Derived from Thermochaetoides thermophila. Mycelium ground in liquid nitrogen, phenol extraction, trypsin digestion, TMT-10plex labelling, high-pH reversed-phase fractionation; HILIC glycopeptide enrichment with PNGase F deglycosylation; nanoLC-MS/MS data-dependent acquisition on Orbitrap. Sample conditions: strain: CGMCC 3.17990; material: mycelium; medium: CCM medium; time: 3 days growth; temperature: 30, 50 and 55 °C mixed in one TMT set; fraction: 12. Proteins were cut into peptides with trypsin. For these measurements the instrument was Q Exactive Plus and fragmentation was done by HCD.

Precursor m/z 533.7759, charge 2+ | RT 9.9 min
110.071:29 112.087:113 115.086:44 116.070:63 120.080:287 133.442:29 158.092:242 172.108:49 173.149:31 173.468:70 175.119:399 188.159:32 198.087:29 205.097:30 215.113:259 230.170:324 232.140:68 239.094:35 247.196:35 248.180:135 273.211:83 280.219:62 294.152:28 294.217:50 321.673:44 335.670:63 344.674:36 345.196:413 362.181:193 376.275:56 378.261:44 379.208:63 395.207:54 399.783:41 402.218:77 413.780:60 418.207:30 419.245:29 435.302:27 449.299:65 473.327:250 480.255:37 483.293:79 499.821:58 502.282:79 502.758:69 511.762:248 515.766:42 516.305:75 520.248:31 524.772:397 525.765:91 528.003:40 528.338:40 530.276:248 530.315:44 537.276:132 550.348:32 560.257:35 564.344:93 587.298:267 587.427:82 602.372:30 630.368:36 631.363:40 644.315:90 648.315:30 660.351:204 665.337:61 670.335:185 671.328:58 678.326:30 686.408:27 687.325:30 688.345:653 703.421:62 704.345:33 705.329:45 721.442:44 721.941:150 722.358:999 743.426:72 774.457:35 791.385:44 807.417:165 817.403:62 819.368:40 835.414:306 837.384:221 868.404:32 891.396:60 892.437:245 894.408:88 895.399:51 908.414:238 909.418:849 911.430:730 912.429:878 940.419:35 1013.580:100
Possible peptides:
1) [TMT6plex]-DGQGTFGR [99%]
Chemical formula: C42[13C]4H72N13[15N]O15
Theoretical neutral mass: 1065.5406 Da
Mass error: -3.2 ppm
Matched intensity: 50%
Bond coverage: 7 of 7
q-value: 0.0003
Protein's organism: Chaetomium thermophilum
Labelled peaks: 112.087 (imm R-NH3), 120.080 (imm F), 158.092 (y1-NH3), 175.119 (y1), 205.097 (int FG), 215.113 (y2-NH3), 230.170 (intact tag), 232.140 (y2), 345.196 (b1), 362.181 (y3-NH3), 379.208 (y3), 402.218 (b2), 480.255 (y4), 502.282 (a3), 520.248 (y5-NH3), 524.772 (parent-H2O(2+)), 530.276 (b3), 537.276 (y5), 587.298 (b4), 648.315 (y6-NH3), 660.351 (a5), 665.337 (y6), 670.335 (b5-H2O), 688.345 (b5), 704.345 (y7-H2O), 705.329 (y7-NH3), 722.358 (y7), 807.417 (a6), 817.403 (b6-H2O), 835.414 (b6), 892.437 (b7)